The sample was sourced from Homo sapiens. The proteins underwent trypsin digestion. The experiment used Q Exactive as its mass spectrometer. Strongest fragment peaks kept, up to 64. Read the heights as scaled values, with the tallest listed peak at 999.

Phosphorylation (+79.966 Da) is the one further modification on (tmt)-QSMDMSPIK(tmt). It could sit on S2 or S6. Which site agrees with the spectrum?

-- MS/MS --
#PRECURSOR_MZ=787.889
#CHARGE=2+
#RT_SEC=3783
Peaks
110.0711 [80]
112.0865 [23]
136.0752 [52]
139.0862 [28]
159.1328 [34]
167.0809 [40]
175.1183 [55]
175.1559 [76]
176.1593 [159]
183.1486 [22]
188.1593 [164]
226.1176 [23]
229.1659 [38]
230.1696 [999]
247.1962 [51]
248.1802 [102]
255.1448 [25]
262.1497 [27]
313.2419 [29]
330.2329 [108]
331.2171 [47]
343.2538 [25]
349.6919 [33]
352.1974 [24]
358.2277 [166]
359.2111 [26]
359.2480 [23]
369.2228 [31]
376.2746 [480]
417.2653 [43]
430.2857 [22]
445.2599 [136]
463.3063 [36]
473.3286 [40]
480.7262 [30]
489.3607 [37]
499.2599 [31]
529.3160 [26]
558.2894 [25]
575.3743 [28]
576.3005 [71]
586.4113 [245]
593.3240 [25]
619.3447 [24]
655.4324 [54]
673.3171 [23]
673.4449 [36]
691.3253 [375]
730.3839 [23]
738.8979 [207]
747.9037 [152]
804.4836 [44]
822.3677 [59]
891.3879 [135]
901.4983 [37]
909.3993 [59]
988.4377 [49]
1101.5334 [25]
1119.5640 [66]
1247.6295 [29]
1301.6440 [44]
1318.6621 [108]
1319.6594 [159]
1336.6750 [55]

The ion evidence from b2 at 445.2599, b3 at 576.3005 and b4 at 691.3253 matches a modified S6 and not a modification on S2. (tmt)-QSMDMS(ph)PIK(tmt), modified at S6.

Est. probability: 0.99
Ion assignments: {"intact tag": 230.17, "a1": 330.23, "b1": 358.23, "y1-NH3": 359.25, "y1": 376.27, "a2": 417.27, "b2": 445.26, "y2": 489.36, "b3-H2O": 558.29, "b3": 576.30, "y3": 586.41, "y4-H3PO4": 655.43, "b4-H2O": 673.32, "b4": 691.33, "parent-H3PO4 2+": 738.90, "b5": 822.37, "b6-H3PO4": 891.39, "y6-H3PO4": 901.50, "b7-H3PO4": 988.44, "b8-H3PO4": 1101.53, "y8-H3PO4": 1119.56}